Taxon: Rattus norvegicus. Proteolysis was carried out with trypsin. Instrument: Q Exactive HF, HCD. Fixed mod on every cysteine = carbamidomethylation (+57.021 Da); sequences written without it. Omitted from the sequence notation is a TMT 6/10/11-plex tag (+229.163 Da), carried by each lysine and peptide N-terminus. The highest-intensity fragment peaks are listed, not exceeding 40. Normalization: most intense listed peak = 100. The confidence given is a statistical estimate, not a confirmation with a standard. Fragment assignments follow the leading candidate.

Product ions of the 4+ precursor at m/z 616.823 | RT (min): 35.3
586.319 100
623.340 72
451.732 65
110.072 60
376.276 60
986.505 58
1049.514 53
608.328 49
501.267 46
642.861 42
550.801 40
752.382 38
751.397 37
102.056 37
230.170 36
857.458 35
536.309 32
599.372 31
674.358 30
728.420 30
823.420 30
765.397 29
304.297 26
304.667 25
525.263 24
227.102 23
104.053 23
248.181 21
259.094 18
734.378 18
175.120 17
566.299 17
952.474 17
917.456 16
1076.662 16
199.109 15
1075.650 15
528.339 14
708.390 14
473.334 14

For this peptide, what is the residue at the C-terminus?
R = arginine.

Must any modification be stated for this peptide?
Modifications to report: none.

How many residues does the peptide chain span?
Length: 21 residues.

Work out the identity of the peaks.
y1 175.12, y5 608.33, y5²⁺ 304.67, y7 752.38, y8 823.42, y10 1049.51, y10²⁺ 525.26, b5 765.40, b6²⁺ 451.73, b7²⁺ 501.27, b8²⁺ 550.80, b9²⁺ 586.32, b10²⁺ 642.86, b11²⁺ 708.39, int. PE-CO 199.11, int. PE 227.10, imm(E) 102.06, imm(M) 104.05, imm(H) 110.07, cleaved tag 230.17

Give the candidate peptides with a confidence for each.
TFTGEHVVALMPEAGSPQHAR (0.99)

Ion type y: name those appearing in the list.
y1, y5, y7, y8 and y10.

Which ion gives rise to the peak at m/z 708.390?
Ion: b11²⁺. m/z: 708.390. Corresponds to the first 11 residues (TFTGEHVVALM), charge 2+.